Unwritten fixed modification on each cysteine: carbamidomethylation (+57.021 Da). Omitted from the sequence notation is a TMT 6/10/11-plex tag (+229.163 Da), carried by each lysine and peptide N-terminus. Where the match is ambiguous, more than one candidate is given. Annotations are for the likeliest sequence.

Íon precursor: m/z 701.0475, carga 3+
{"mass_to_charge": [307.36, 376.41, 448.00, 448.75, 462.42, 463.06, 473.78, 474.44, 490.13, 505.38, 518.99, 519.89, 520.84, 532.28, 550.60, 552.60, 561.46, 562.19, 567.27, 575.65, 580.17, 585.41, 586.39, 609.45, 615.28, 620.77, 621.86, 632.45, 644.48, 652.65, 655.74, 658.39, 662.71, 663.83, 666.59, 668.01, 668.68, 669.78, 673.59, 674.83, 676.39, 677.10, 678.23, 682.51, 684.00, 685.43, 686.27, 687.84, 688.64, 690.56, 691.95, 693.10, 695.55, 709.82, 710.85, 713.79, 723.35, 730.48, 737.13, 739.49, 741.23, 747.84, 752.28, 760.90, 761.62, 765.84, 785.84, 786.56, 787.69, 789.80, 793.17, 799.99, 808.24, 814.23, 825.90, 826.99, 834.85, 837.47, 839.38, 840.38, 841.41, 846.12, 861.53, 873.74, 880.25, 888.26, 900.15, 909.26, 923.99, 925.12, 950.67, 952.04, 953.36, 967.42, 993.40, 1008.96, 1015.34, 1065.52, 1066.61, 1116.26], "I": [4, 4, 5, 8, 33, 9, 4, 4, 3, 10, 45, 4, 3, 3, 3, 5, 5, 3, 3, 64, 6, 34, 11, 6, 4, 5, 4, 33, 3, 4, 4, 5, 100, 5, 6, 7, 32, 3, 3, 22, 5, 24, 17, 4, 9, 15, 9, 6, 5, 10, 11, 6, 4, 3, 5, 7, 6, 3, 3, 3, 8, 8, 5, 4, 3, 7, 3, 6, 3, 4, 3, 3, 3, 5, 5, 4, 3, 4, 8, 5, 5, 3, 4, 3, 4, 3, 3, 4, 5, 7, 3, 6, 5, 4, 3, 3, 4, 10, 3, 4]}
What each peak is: y5 at 585.41, y6 at 752.28, y7 at 839.38, y9 at 1065.52, b5 at 786.56, b6(2+) at 462.42, b7(2+) at 518.99, b8(2+) at 575.65, prec-H3PO4(3+) at 668.68, y5 isotope at 586.39, b5 isotope at 787.69, y7 isotope at 840.38, y9 isotope at 1066.61
Peptide matches: {"LVSQEHLLLSS[Phospho]PEALR": "strong", "LVSQEHLLLS[Phospho]SPEALR": "very weak"}
Same sequence; the site is what is uncertain.
Molecular formula: C87[13C]4H155N23[15N]O30P
Mass error: +1.1 ppm
Backbone bonds with an ion: 7 of 15
Organism: Mus musculus
Observed mass: 2100.121 Da
Order not shown by the fragments: L1-E5, P12-R16

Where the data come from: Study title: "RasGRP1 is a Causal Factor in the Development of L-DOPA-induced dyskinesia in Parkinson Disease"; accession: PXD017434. Sample: Mus musculus. Conditions of this sample: material: striatum; treatment: L-DOPA; extract: phosphopeptide enrichment (Fe-NTA). Proteins were digested with trypsin. Instrument used: Orbitrap Fusion. Fragmentation used: CID. Expect fragment mass errors of up to 0.5 m/z.